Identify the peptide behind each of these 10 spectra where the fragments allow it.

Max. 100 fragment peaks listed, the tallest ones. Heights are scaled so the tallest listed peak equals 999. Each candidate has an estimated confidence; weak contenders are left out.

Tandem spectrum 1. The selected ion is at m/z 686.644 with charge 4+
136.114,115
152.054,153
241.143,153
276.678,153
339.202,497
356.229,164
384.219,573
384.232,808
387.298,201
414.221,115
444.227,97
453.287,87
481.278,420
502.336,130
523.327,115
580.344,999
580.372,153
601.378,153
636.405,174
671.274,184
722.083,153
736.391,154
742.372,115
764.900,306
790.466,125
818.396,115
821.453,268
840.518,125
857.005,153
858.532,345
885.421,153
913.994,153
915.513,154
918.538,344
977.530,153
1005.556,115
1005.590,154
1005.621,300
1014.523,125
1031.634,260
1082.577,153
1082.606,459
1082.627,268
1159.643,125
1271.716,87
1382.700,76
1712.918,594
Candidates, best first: {"(me2)-LGANPVPLQLAIGAEEHFTGVVDLVK(me2)": 0.90}
PTMs: dimethylation on the N-terminus and dimethylation on K26
Chemical formula: C127H207N31O36
Calculated mass: 2742.5320 Da
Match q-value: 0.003
Measured neutral mass: 2742.547 Da
Fragment ions:
mz,ion
339.202,internal PLQ
356.229,a4+
384.219,b4+
387.298,y3+
481.278,b5+
523.327,internal PLQLA
580.344,b6+
636.405,internal PLQLAI
722.083,y20+++
736.391,y13++
764.900,y14++
790.466,b8+
821.453,y15++
840.518,y8-H2O+
858.532,y8+
918.538,b9+
977.530,y18++
1005.590,y9+
1031.634,b10+
1082.606,y20++
1271.716,y11+
1712.918,y16+

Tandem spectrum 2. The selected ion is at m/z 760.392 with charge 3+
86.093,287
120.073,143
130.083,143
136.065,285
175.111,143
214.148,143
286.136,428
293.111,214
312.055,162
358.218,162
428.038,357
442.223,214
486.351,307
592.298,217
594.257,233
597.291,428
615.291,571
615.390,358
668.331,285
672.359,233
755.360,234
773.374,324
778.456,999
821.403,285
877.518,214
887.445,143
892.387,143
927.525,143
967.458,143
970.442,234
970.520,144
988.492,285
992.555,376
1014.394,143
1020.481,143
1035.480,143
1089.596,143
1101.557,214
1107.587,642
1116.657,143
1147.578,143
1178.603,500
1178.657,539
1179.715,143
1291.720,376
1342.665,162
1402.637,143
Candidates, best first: {"(cam)-LDLDTASSQLADDVYEVVLR": 0.30, "LD(cam)LDTASSQLADDVYEVVLR": 0.05}
The peaks do not settle the modification site.
Measured neutral mass: 2278.154 Da
Fragment ions for the first candidate:
mz,ion
286.136,b2+
486.351,y4+
597.291,b5-H2O+
615.291,b5+
615.390,y5+
668.331,b6-H2O+
755.360,b7-H2O+
773.374,b7+
778.456,y6+
877.518,y7+
970.442,b9-H2O+
988.492,y18-H2O++
992.555,y8+
1101.557,b10+
1107.587,y9+
1178.603,y10+
1291.720,y11+
1402.637,b13+

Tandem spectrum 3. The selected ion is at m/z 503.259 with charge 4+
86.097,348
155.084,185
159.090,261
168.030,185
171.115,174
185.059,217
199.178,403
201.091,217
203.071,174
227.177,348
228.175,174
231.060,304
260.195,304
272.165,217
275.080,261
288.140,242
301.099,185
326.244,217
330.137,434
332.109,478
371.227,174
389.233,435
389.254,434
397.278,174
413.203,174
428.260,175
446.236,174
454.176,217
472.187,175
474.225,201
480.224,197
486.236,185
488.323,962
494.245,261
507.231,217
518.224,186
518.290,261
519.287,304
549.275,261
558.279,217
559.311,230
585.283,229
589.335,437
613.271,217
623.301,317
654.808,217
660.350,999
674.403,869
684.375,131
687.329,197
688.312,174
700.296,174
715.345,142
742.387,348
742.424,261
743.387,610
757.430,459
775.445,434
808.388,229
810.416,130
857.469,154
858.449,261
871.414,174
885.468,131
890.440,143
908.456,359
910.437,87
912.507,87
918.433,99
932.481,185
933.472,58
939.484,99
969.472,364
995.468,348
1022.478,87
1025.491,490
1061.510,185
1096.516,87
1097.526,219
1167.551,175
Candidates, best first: {"IIVAC(cam)GGAVATSTM(ox)AAEEIK via the M+2 peak": 0.99}
PTMs: carbamidomethylation on C5 and oxidation on M14
Chemical formula: C84H146N22O30S2
Calculated mass: 2007.0017 Da
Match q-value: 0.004
Measured neutral mass: 2009.007 Da (M+2 peak)
Fragment ions:
mz,ion
86.097,Imm-L/I
199.178,a2+
227.177,b2+
260.195,y2+
275.080,internal C(cam)GG
326.244,b3+
371.227,y3-H2O+
389.233,y3+
397.278,b4+
518.290,y4+
660.350,y6+
742.387,b8+
743.387,y7-CH4SO+
890.440,y8-H2O+
908.456,y8+
912.507,b10+
995.468,y9+
1096.516,y10+
1097.526,y10+ M+1
1167.551,y11+

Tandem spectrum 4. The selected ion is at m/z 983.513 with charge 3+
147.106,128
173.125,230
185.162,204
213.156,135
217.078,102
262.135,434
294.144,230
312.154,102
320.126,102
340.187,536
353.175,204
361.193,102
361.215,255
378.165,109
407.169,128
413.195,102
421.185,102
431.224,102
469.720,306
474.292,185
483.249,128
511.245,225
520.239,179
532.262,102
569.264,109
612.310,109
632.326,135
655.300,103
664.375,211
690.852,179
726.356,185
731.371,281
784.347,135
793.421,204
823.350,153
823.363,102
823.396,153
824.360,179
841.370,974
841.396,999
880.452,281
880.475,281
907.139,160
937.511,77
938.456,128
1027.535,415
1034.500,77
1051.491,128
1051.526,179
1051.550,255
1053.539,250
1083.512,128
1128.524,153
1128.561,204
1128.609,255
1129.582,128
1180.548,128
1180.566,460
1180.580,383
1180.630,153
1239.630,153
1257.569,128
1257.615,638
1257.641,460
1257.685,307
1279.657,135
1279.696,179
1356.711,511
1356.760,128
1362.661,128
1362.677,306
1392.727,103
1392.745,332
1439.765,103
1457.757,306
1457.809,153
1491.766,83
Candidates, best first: {"IVPPSASATNDPLEVTVETFSEW(kyn)IVDK": 0.40}
Measured neutral mass: 2947.517 Da
Fragment ions:
mz,ion
185.162,a2+
213.156,b2+
262.135,y2+
361.215,y3+
474.292,y4+
664.375,y5+
793.421,y6+
880.452,y7+
1027.535,y8+
1053.539,b11+
1128.561,y9+
1257.615,y10+
1356.711,y11+
1392.727,b14+
1457.757,y12+
1491.766,b15+

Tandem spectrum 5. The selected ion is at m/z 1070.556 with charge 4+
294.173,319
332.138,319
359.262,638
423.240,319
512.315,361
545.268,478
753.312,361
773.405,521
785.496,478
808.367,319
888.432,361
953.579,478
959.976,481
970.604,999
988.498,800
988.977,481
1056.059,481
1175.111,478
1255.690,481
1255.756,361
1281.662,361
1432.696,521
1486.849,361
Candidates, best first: {"(me2)-RISEETHHALTELSTNAGYPITETLSGSGDLGQVLVDAIK(me2)": 0.40}
Measured neutral mass: 4278.195 Da
Fragment ions:
mz,ion
359.262,y3+
545.268,b9++
773.405,b13++
953.579,y9-NH3+
959.976,b17++
970.604,y9+
988.498,b18++
1175.111,b21++
1432.696,b12+

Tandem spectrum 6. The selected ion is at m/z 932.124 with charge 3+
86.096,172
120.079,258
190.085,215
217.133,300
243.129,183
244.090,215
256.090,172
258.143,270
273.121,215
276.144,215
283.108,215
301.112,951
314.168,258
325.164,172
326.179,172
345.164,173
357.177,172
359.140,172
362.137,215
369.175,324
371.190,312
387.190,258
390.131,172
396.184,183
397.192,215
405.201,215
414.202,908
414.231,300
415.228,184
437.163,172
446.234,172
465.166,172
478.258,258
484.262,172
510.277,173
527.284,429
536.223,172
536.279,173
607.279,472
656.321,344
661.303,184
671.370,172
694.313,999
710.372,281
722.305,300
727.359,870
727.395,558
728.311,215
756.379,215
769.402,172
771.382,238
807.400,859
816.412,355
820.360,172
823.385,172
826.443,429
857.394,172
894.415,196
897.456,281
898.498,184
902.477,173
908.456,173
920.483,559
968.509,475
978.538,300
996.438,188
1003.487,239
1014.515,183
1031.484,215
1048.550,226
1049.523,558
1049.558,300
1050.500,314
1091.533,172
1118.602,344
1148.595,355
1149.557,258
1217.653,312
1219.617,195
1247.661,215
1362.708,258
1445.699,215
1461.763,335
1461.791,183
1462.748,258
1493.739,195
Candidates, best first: {"(cam)-DQIIEAVAAM(ox)SVMDVVELISAMEEK": 0.60, "(cam)-DQIIEAVAAMSVM(ox)DVVELISAMEEK": 0.10}
The peaks do not settle the modification site.
Measured neutral mass: 2793.350 Da
Fragment ions for the first candidate:
mz,ion
86.096,Imm-L/I
258.143,y2-H2O+
273.121,a2+
283.108,b2-H2O+
301.112,b2+
387.190,y3-H2O+
396.184,b3-H2O+
405.201,y3+
414.202,b3+
527.284,b4+
607.279,y5+
656.321,b5+
694.313,y6+
727.359,b6+
807.400,y7+
826.443,b7+
902.477,y8-H2O+
920.483,y8+
968.509,b9+
1049.523,y9+
1148.595,y10+
1247.661,y11+
1362.708,y12+
1493.739,y13+

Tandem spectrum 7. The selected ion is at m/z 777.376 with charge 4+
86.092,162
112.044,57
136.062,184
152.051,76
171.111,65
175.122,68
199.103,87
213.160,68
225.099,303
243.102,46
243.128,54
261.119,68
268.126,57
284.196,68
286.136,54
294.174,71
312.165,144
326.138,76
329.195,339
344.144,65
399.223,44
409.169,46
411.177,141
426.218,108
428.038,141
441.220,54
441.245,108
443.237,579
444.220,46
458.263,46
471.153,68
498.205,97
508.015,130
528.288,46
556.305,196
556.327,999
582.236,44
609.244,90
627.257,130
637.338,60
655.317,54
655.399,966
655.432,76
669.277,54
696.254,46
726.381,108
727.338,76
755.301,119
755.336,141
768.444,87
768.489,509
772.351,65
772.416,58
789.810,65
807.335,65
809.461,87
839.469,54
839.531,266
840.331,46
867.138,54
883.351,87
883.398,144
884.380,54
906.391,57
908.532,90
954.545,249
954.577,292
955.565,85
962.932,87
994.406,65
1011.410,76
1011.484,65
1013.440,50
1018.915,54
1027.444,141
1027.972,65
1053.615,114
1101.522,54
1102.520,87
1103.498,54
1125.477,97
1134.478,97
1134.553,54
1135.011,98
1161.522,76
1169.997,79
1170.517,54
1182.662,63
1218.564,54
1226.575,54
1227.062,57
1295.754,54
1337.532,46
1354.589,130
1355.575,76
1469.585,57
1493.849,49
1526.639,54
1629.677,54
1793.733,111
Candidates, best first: {"SHWSEQQQNNDN(deam)GSPTLEVDALVLNPGR": 0.80, "SHWSEQQQNN(deam)DNGSPTLEVDALVLNPGR": 0.15}
The peaks do not settle the modification site.
Measured neutral mass: 3105.475 Da
Fragment ions for the first candidate:
mz,ion
175.122,y1+
213.160,internal LV
225.099,b2+
312.165,y3-NH3+
329.195,y3+
411.177,b3+
426.218,y4-NH3+
443.237,y4+
498.205,b4+
556.327,y5+
609.244,b5-H2O+
627.257,b5+
655.399,y6+
669.277,b11-NH3++
755.301,b6+
768.489,y7+
807.335,b14++
839.531,y8+
954.545,y9+
962.932,b17++
994.406,b8-NH3+
1011.410,b8+
1018.915,b18-NH3++
1027.444,b18++
1053.615,y10+
1125.477,b9+
1134.478,b20++
1169.997,b21++
1182.662,y11+
1295.754,y12+
1337.532,b11-NH3+
1469.585,b12+
1493.849,y14+
1793.733,b16-H2O+

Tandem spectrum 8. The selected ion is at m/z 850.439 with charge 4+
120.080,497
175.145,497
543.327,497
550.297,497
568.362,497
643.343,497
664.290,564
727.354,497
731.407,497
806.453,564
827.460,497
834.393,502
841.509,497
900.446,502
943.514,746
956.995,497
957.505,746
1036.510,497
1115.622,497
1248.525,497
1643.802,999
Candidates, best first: {"(me2)-IAQVQYLVDGLEEIGVVC(cam)QQAGGHAAFVDAGK(me2)": 0.40}
Measured neutral mass: 3397.727 Da
Fragment ions:
mz,ion
120.080,Imm-F
175.145,y1+
731.407,b6+
806.453,y8+
827.460,b7-NH3+
900.446,y18++
943.514,y9+
956.995,y19++
1115.622,b10+
1643.802,y16+

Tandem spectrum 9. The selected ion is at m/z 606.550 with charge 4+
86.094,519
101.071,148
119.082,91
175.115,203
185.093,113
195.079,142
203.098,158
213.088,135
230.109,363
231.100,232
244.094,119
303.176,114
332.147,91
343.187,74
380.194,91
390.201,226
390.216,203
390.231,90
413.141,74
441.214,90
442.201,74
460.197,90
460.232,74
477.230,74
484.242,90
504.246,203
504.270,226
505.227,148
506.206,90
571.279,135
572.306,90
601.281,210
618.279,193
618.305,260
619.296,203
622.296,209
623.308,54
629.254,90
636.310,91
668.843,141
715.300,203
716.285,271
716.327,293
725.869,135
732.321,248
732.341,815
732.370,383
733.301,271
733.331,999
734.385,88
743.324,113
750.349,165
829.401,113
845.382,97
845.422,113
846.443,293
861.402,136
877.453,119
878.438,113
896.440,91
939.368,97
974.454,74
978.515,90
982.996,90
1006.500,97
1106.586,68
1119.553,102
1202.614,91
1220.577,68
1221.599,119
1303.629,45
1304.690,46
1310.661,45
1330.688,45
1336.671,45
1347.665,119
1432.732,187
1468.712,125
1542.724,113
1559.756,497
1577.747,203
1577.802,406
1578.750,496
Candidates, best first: {"TQTQLQQ(deam)QHLENQINNNSQR": 0.20, "TQTQLQ(deam)QQHLENQINNNSQR": 0.20, "TQ(deam)TQLQQQHLENQINNNSQR": 0.15, "TQTQLQQQHLEN(deam)QINNNSQR": 0.15}
The peaks do not settle the modification site.
Measured neutral mass: 2422.171 Da
Fragment ions for the first candidate:
mz,ion
86.094,Imm-L/I
101.071,Imm-Q
213.088,b2-NH3+
303.176,y2+
380.194,internal HLE
390.216,y3+
441.214,b4-H2O+
442.201,b4-NH3+
504.246,y4+
572.306,b5+
601.281,y5-NH3+
618.305,y5+
715.300,y6-NH3+
732.341,y6+
829.401,b7+
845.422,y7+
974.454,y16-NH3++
982.996,y16++
1336.671,b11+
1577.747,y13-NH3+
1578.750,b13+

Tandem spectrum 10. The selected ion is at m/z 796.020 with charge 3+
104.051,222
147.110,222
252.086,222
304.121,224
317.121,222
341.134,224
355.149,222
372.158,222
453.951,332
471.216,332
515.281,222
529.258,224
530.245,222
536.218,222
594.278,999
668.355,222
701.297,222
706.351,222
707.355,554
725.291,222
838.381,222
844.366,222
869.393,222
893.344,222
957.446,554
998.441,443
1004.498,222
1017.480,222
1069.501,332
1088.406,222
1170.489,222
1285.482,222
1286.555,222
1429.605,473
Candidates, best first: {"N(deam)GQAVGTNTIGSSEAC(cam)MLGGMAMK": 0.75, "NGQ(deam)AVGTNTIGSSEAC(cam)MLGGMAMK": 0.10}
The peaks do not settle the modification site.
Measured neutral mass: 2385.038 Da
Fragment ions for the first candidate:
mz,ion
104.051,Imm-M
372.158,b4+
471.216,b5+
594.278,y6+
707.355,y7+
844.366,b9+
957.446,b10+
998.441,y9+
1429.605,y14+

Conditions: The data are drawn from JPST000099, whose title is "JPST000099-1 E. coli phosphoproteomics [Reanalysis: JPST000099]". Sample organism: Escherichia coli. For digestion, trypsin was used. Which instrument? TripleTOF 5600.